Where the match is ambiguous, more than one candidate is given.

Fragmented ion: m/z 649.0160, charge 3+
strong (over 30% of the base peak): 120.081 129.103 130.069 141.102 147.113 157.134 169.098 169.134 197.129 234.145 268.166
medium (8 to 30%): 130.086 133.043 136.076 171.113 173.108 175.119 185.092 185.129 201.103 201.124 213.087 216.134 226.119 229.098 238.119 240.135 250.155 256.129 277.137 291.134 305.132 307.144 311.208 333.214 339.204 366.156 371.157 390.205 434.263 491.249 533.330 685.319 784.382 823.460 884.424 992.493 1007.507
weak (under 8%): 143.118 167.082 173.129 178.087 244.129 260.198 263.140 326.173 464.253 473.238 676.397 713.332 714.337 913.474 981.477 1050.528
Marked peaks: 147.113 is y1 +K, 234.145 is y2 +S, 333.214 is y3 +V, 434.263 is y4 +T, 533.330 is y5 +V, 823.460 is y7 +FE[Methyl], 169.098 is b2 +AP, 268.166 is b3 +V, 339.204 is b4 +A, 129.103 is y1-H2O, 130.086 is y1-NH3, 216.134 is y2-H2O, 250.155 is b3-H2O, 141.102 is a2, 311.208 is a4, 238.119 is internal APS-H2O, 256.129 is internal APS, 371.157 is internal PSAD, 390.205 is internal VFE[Methyl], 491.249 is internal FE[Methyl]VT, 120.081 is imm F
Call: APVAPSADKDAVFE[Methyl]VTVSK
Match probability: 90%
PTMs: methylation on E14 | Molecular formula: C87H141N21O29 | Calculated monoisotopic mass: 1944.0204 Da | Error: +3.0 ppm | Explained intensity: 50% | Backbone bonds with an ion: 9 of 18 | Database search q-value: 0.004 | Species: Treponema denticola | Precursor neutral mass: 1944.026 Da | Stretches of unproven order: A1-P2, P5-V12, F13-E14

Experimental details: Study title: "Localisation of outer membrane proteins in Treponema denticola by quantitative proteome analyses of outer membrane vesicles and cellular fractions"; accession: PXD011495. The sample was obtained from Treponema denticola ATCC 35405. Sample details: strain: ATCC 35405. Digestion: trypsin. Instrument used: Q Exactive. Fragmentation used: HCD.